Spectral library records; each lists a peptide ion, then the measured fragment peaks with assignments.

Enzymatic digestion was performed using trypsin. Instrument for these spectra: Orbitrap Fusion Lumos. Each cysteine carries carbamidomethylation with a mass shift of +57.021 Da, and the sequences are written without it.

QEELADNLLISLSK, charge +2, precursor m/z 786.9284
101.0708	123	a1+
102.0546	194	Imm-E
129.0657	60	?
129.1020	147	y1-H2O+
130.0855	70	y1-NH3+
147.1127	148	y1+
195.0754	152	?
197.1280	69	?
201.1233	78	int IS
212.1023	185	?
213.0860	193	?
215.1383	114	int EL-CO
216.1336	87	y2-H2O+
230.1126	309	a2+
234.1445	575	y2+
240.0968	341	b2-H2O+
241.0811	574	b2-NH3+
243.1337	84	int EL
258.1078	310	b2+
301.1132	116	int ADN
341.2167	80	int NLL
342.1287	102	?
343.1597	177	int DNL
347.2288	220	y3+
352.1116	98	?
369.1394	318	b3-H2O+
370.1234	531	b3-NH3+
387.1512	393	b3+
414.1971	200	int LADN
416.2490	60	y4-H2O+
434.2599	999	y4+
437.2026	90	?
455.2124	120	?
456.2455	143	int DNLL
482.2274	127	b4-H2O+
483.2064	265	b4-NH3+
510.2523	70	?
527.2803	245	?
547.3436	493	y5+
553.2637	90	b5-H2O+
554.2485	115	b5-NH3+
596.2989	160	?
640.3561	82	?
660.4299	380	y6+
668.2872	123	b6-H2O+
709.3853	60	?
710.3740	62	?
752.3888	65	?
769.4161	76	?
773.5126	127	y7+
782.3256	281	b7-H2O+
830.4898	60	?
887.5517	272	y8+
895.4108	308	b8-H2O+
896.3990	365	b8-NH3+
1002.5809	534	y9+
1008.4929	306	b9-H2O+
1055.5939	76	?
1073.6194	738	y10+
1111.6631	309	?
1186.6982	219	y11+
1198.6819	82	?
1315.7437	228	y12+
1554.8335	591	?
Est. probability: 0.99